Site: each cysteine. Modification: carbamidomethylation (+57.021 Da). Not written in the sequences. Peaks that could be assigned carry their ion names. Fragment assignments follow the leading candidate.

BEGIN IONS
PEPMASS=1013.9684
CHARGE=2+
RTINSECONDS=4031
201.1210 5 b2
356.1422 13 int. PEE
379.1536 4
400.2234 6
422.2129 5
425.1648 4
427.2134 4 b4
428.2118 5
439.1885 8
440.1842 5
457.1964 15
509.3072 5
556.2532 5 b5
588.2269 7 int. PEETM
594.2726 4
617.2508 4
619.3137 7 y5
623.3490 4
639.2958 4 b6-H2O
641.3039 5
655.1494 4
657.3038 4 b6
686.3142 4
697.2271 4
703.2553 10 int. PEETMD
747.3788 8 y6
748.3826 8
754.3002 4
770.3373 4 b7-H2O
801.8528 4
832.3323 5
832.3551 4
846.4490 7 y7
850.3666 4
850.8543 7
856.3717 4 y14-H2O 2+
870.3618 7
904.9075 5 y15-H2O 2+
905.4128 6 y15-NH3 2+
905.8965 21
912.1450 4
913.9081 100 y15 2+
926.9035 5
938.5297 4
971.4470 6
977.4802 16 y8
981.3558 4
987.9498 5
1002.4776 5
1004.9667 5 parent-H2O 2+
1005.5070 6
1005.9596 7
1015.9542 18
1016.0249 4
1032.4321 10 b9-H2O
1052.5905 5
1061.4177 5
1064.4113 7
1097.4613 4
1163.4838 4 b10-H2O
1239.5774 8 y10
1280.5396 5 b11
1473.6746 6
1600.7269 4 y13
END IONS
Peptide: SLPEETMDFMVQHTSFK
Chance of being right: 0.99
Calculated monoisotopic mass: 2025.9176 Da
Bonds covered: 9 of 16
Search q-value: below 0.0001
Protein match: Sulfotransferase 1A3 (SULT1A3, P0DMM9)
Position in protein: 214-230
Order not fixed by the main ion series: S1-L2, P3-E4, D8-F9, H13-K17

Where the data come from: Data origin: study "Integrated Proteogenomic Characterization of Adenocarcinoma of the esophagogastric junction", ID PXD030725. The sample analysed here came from Homo sapiens. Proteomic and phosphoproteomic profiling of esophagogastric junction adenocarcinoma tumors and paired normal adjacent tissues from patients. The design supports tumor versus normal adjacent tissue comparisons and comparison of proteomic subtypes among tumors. Conditions of this sample: material: esophagogastric junction tissue. Digested with trypsin. Measurements were performed with autoflex as the instrument.